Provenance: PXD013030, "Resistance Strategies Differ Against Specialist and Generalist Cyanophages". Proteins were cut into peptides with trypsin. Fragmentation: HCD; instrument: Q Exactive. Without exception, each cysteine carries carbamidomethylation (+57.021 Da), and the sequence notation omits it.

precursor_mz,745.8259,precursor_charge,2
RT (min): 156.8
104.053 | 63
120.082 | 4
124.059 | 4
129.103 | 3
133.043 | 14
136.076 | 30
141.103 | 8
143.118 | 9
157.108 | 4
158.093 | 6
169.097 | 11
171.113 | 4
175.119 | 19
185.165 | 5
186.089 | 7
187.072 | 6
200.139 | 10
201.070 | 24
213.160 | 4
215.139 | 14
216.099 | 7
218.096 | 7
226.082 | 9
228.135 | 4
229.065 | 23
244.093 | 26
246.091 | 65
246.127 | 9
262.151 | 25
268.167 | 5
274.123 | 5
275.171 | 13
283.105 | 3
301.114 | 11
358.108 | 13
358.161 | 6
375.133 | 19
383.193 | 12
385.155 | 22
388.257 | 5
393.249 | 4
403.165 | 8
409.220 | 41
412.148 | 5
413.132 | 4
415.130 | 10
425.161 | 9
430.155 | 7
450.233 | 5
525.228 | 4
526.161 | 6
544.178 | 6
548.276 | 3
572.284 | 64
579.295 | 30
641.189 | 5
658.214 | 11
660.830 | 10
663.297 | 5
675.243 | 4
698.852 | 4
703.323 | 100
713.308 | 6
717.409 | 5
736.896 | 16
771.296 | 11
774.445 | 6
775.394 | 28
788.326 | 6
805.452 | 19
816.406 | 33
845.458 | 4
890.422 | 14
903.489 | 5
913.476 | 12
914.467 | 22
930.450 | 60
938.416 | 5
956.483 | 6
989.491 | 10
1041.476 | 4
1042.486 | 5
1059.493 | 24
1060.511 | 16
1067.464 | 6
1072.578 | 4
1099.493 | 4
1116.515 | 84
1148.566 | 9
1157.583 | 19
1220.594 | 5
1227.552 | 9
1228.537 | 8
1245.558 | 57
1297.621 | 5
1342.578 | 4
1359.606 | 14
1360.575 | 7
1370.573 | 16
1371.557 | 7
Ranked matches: {"MNEGENIM(+15.99)YFAR": 0.75, "MNEGENLM(+15.99)YFAR": 0.25}
What each peak is for the first candidate: Imm-M 104.053, Imm-F 120.082, Imm-Y 136.076, y1-H2O 157.108, y1-NH3 158.093, y1 175.119, internal EG 187.072, internal NI-CO 200.139, internal NE-CO 216.099, a2 218.096, internal NE-H2O 226.082, internal NI 228.135, b2-NH3 229.065, internal NE 244.093, b2 246.091, internal NEG-H2O 283.105, internal NEG 301.114, b3-NH3 358.108, b3 375.133, b4-NH3 415.130, internal NEGE 430.155, b6-NH3 658.214, b6 675.243, y5 703.323, b7-NH3 771.296, b7 788.326, y6 816.406, y7 930.450, y8-H2O 1041.476, y8-H2O 13C 1042.486, y8 1059.493, y9-NH3 1099.493, y9 1116.515, y10-H2O 1227.552, y10-NH3 1228.537, y10 1245.558, y11-NH3 1342.578, y11 1359.606